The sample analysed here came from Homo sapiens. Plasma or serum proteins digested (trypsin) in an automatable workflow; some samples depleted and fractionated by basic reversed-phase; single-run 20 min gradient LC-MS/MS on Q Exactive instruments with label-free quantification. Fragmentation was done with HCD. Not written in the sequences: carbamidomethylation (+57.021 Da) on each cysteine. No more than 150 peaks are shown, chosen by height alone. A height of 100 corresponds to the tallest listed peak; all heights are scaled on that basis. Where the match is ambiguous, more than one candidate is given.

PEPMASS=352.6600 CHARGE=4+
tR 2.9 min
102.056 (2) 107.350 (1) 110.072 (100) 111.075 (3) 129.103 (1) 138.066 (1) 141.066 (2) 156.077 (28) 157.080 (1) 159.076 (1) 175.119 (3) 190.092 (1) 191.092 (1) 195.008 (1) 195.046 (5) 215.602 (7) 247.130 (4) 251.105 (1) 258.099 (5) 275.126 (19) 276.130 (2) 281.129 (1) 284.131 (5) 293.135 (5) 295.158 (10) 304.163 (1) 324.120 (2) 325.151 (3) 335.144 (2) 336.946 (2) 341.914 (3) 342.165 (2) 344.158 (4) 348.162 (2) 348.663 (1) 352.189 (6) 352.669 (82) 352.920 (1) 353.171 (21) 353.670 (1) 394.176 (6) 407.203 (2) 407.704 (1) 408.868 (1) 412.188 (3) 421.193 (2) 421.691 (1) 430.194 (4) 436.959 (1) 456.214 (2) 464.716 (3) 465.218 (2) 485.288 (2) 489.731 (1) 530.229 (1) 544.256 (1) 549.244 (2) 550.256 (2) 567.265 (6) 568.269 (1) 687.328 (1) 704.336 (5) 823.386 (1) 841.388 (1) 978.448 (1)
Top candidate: GHRSQ[Deamidated]HHHHHH (fair, 80%)
Assignments: y1 +H 156.077; y2 +H 293.135; y3 +H 430.194; y3^2 215.602; b5 567.265; b5^2 284.131; b6 +H 704.336; b7 +H 841.388; b7^2 421.193; b7^3 281.129; b8 +H 978.448; b8^2 489.731; y1-H2O 138.066; b5-H2O 549.244; b5-H2O^2 275.126; b6-NH3^2 344.158; b7-H2O 823.386; b7-H2O^2 412.188; precursor-H2O^4 348.162; Imm-H 110.072; Imm-H 13C 111.075; y1 13C 157.080; b7^2 13C 421.691; b5 13C 568.269